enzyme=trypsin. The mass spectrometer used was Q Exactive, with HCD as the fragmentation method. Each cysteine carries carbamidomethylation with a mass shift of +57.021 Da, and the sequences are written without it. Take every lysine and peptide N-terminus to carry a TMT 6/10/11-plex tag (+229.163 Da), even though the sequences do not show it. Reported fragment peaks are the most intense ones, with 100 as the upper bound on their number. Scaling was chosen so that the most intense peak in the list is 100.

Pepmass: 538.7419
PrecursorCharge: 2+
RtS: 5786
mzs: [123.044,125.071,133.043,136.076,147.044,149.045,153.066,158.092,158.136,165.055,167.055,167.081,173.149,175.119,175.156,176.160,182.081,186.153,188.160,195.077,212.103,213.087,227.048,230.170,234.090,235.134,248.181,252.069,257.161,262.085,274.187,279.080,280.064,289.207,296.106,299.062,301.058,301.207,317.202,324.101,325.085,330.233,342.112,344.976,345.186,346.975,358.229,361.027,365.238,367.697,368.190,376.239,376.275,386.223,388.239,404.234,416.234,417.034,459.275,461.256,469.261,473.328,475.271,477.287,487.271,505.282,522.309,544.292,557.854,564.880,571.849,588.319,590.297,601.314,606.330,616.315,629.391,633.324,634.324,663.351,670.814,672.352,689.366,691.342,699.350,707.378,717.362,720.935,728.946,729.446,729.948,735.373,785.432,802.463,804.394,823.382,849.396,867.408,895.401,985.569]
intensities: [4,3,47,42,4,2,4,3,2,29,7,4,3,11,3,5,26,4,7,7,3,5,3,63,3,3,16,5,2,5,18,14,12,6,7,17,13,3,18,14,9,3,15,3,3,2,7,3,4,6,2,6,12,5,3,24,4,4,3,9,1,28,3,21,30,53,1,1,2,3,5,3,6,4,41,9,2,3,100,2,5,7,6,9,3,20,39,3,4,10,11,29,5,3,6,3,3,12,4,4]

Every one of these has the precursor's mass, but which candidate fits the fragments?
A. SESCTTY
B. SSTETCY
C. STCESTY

B = SSTETCY. Matched b and y ions: 3 for A, 8 for B and 3 for C.

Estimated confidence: 99%
Annotated peaks: imm C(cam) (133.043); imm Y (136.076); y1 (182.081); whole tag (230.170); a1 (289.207); b1 (317.202); y2-18 (324.101); y2 (342.112); a2 (376.239); b2-18 (386.223); b2 (404.234); a3 (477.287); b3-18 (487.271); b3 (505.282); a4 (606.330); b4-18 (616.315); b4 (634.324); a5 (707.378); b5-18 (717.362); b5 (735.373); a6 (867.408); b6 (895.401)